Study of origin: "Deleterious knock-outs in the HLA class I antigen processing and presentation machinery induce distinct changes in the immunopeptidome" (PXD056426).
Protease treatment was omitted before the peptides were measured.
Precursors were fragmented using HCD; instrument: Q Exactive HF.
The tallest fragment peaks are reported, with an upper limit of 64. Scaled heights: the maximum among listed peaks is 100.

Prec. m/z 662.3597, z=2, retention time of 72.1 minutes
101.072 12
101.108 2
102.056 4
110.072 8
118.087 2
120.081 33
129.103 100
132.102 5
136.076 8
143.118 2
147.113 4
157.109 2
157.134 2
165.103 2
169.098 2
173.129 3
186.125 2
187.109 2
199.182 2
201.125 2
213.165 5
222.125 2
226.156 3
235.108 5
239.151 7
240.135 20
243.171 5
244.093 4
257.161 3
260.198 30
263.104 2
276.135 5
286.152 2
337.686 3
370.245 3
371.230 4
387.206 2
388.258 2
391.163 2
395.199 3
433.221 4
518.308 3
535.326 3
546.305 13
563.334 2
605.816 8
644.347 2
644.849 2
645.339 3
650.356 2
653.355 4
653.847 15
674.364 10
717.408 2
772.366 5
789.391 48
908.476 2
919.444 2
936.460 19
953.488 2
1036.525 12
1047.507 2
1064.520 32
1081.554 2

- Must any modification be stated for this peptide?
  None to report.

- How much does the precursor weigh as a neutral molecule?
  It is 1322.705 Da, since (m/z − 1.00728) × 2 gives that value.

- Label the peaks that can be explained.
  132.102: y_1, 260.198: y_2, 388.258: y_3, 535.326: y_4, 650.356: y_5, 286.152: b_2, 433.221: b_3, 546.305: b_4, 674.364: b_5, 337.686: b_5^2, 789.391: b_6, 395.199: b_6^2, 936.460: b_7, 1064.520: b_8, 243.171: y_2-NH3, 370.245: y_3-H2O, 371.230: y_3-NH3, 772.366: b_6-NH3, 518.308: a_4, 1036.525: a_8, 653.355: precursor-H2O^2, 653.847: precursor-NH3^2, 235.108: int DF-CO, 244.093: int QD, 257.161: int QK, 263.104: int DF, 276.135: int FQ, 391.163: int QDF, 101.072: Q immonium, 101.108: K immonium, 102.056: E immonium, 120.081: F immonium

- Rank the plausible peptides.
  REFIQDFQKL
Match confidence: 0.99
Lower-ranked matches: none found

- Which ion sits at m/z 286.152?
  m/z 286.152 is labelled b_2, which refers to the first 2 residues (RE), charge 1+.

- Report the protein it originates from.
  GTPase-activating protein and VPS9 domain-containing protein 1 (GAPVD1, Q14C86), residues 1266 to 1275.